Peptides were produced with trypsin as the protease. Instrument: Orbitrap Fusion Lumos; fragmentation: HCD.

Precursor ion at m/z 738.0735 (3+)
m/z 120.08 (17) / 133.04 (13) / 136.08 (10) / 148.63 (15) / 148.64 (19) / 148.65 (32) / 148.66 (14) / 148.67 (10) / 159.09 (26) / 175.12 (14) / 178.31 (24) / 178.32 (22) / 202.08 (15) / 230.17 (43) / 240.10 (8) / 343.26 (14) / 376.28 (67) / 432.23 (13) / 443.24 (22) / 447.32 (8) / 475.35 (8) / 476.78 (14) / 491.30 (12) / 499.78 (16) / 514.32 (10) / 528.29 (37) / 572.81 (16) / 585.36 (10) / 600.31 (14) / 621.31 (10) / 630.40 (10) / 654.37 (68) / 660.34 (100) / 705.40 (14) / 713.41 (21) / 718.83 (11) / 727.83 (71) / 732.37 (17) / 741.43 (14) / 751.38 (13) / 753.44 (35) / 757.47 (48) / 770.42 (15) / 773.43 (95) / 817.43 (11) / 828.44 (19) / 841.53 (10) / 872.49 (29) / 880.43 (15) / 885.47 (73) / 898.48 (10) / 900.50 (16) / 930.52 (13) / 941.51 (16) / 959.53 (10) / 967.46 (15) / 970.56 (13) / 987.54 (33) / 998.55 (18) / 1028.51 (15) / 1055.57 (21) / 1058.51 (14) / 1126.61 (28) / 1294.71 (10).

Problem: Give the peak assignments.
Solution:
ion	m/z
immonium F	120.08
immonium Y	136.08
intact tag	230.17
y1	376.28
y2	491.30
b3	514.32
b4	585.36
y3	654.37
b5	713.41
y4	753.44
b6	828.44
b7	885.47
y5	900.50
a8	970.56
y6	987.54
b8	998.55
b9	1055.57
b10	1126.61
b12-H2O	1294.71

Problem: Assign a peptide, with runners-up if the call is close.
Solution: (tmt)-VGQAQDGIGAVSFVYDK(tmt) - 0.99

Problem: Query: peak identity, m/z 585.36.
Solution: m/z 585.36 is assigned as b4, that is, the first 4 residues (VGQA), charge 1+.